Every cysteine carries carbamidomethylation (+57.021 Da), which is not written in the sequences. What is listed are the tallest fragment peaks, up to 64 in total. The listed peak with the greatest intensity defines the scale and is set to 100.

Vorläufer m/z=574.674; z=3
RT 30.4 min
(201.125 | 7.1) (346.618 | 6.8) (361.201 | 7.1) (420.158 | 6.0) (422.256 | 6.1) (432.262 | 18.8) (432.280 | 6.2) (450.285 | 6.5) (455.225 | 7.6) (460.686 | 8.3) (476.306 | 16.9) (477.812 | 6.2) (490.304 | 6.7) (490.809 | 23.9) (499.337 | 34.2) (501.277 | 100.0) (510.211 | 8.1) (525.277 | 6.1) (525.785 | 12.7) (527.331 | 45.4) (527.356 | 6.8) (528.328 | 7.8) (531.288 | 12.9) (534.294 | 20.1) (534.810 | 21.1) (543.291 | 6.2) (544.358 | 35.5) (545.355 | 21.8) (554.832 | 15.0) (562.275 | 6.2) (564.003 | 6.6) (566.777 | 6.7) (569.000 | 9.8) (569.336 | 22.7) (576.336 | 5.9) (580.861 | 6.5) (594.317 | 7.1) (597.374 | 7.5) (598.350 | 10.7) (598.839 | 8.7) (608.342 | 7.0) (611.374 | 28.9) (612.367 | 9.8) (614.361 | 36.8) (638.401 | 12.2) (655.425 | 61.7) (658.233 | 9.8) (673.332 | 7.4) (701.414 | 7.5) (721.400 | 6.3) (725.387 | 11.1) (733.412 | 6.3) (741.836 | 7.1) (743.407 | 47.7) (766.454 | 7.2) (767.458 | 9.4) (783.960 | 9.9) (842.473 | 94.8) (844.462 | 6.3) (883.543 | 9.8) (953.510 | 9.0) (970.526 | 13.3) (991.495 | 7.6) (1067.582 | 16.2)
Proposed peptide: not identified

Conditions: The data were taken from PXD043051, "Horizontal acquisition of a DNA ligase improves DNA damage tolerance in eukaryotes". The sample is from Adineta vaga. Recorded for this sample: material: whole animal soluble protein extract. Digestion enzyme: trypsin. Instrument of acquisition: timsTOF Pro.